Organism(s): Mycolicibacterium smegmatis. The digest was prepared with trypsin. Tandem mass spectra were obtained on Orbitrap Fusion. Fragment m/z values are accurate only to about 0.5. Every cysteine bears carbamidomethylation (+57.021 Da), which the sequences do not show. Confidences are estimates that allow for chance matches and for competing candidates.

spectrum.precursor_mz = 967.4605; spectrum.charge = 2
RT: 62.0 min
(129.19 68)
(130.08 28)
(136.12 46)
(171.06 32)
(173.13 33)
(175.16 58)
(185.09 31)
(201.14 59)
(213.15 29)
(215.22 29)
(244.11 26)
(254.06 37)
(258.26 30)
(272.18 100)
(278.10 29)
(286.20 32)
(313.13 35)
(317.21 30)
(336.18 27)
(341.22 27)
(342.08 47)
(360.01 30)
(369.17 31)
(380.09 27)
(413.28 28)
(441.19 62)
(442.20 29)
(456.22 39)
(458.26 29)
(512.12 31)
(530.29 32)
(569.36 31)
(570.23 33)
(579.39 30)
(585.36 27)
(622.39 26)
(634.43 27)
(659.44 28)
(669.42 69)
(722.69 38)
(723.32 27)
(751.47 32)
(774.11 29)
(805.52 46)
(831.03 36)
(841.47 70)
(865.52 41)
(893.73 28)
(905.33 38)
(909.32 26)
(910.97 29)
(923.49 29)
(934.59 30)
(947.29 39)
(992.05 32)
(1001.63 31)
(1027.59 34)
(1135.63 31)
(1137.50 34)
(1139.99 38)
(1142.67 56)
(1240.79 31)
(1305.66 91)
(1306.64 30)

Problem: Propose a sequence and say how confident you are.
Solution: EETVAVYDADGDVVGAAPR
Match confidence: 0.99

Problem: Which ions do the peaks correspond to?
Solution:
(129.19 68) [none]
(130.08 28) [none]
(136.12 46) [immonium Y]
(171.06 32) [none]
(173.13 33) [none]
(175.16 58) [y1]
(185.09 31) [none]
(201.14 59) [none]
(213.15 29) [none]
(215.22 29) [none]
(244.11 26) [none]
(254.06 37) [none]
(258.26 30) [none]
(272.18 100) [y2]
(278.10 29) [none]
(286.20 32) [none]
(313.13 35) [none]
(317.21 30) [none]
(336.18 27) [none]
(341.22 27) [none]
(342.08 47) [b3-H2O]
(360.01 30) [none]
(369.17 31) [none]
(380.09 27) [none]
(413.28 28) [none]
(441.19 62) [b4-H2O]
(442.20 29) [none]
(456.22 39) [none]
(458.26 29) [none]
(512.12 31) [none]
(530.29 32) [b5]
(569.36 31) [none]
(570.23 33) [y6]
(579.39 30) [none]
(585.36 27) [none]
(622.39 26) [none]
(634.43 27) [none]
(659.44 28) [none]
(669.42 69) [y7]
(722.69 38) [none]
(723.32 27) [none]
(751.47 32) [none]
(774.11 29) [none]
(805.52 46) [none]
(831.03 36) [none]
(841.47 70) [y9]
(865.52 41) [none]
(893.73 28) [none]
(905.33 38) [none]
(909.32 26) [none]
(910.97 29) [none]
(923.49 29) [none]
(934.59 30) [none]
(947.29 39) [none]
(992.05 32) [none]
(1001.63 31) [none]
(1027.59 34) [y11]
(1135.63 31) [none]
(1137.50 34) [none]
(1139.99 38) [none]
(1142.67 56) [y12]
(1240.79 31) [none]
(1305.66 91) [y13]
(1306.64 30) [y13 13C]

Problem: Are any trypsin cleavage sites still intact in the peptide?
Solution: Missed sites: 0.